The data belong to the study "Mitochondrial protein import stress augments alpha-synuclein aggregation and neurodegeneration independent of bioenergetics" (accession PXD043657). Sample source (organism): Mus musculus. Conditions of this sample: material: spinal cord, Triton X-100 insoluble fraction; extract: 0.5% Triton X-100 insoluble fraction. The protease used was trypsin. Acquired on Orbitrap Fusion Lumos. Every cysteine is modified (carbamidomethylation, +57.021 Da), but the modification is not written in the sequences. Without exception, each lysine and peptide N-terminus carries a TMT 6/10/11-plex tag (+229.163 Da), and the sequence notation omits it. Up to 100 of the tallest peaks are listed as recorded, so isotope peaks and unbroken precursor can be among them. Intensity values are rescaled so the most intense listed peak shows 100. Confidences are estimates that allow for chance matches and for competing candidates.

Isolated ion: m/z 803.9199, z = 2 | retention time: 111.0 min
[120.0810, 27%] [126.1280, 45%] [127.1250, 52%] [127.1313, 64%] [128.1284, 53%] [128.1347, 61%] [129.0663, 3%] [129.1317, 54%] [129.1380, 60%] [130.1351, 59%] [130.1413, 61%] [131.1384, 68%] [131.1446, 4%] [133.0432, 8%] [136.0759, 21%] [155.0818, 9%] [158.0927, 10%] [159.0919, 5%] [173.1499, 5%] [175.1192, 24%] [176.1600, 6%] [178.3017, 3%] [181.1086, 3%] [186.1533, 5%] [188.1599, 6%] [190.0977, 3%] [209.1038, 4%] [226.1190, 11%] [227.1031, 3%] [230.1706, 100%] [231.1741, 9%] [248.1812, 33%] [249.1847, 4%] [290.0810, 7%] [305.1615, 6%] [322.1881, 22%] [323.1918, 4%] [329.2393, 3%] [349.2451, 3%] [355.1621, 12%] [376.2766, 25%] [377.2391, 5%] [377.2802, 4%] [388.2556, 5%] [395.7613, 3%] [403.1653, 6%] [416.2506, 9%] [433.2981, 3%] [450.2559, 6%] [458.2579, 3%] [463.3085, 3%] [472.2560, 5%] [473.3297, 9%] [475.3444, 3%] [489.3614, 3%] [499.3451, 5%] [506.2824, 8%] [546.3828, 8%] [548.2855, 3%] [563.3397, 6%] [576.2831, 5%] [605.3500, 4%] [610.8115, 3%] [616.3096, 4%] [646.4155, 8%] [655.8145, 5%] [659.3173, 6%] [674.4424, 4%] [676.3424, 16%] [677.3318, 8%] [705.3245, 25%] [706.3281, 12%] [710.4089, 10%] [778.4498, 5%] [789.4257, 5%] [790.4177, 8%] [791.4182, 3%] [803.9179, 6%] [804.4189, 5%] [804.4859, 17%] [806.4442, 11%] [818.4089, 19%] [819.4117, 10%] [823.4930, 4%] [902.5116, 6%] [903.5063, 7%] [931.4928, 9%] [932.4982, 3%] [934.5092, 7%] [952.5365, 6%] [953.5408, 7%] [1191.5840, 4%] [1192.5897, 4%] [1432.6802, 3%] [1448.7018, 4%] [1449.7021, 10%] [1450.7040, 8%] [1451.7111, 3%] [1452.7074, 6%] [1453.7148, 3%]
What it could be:
1) WCELIPGAEFR - 0.99
Mods: only the fixed ones
Molecular formula: C71[13C]4H112N17[15N]O19S
Theoretical neutral mass: 1605.8176 Da
Matched intensity: 73%
Backbone bonds with an ion: 7 of 10
Protein: Translation initiation factor eIF2 assembly protein (Cdc123, Q8CII2)
Organism: Mus musculus
Measured neutral mass: 1605.825 Da
Stretches of unproven order: P6-E9
Matched peaks: 230.1706 whole tag; 131.1384 reporter ion; 127.1313 reporter ion; 130.1413 reporter ion; 128.1347 reporter ion; 129.1380 reporter ion; 130.1351 reporter ion; 129.1317 reporter ion; 128.1284 reporter ion; 127.1250 reporter ion; 126.1280 reporter ion; 120.0810 Imm-F; 705.3245 b3; 175.1192 y1; 322.1881 y2; 818.4089 b4; 676.3424 y6; 355.1621 PGAE internal; 706.3281 b3 M+1; 226.1190 PGA internal; 819.4117 b4 M+1; 158.0927 y1-NH3; 416.2506 b1; 931.4928 b5; 231.1741 whole tag M+1; 677.3318 a3; 133.0432 Imm-C(cam); 790.4177 a4; 659.3173 y6-NH3; 305.1615 y2-NH3; 803.9179 parent++; 403.1653 CEL internal; 902.5116 y8; 388.2556 a1; 576.2831 b2; 159.0919 Imm-W; 789.4257 y7; 804.4189 parent++ M+1; 131.1446 reporter ion; 1191.5840 y10; 1192.5897 y10 M+1; 323.1918 y2 M+1; 548.2855 a2; 932.4982 b5 M+1; 791.4182 a4 M+1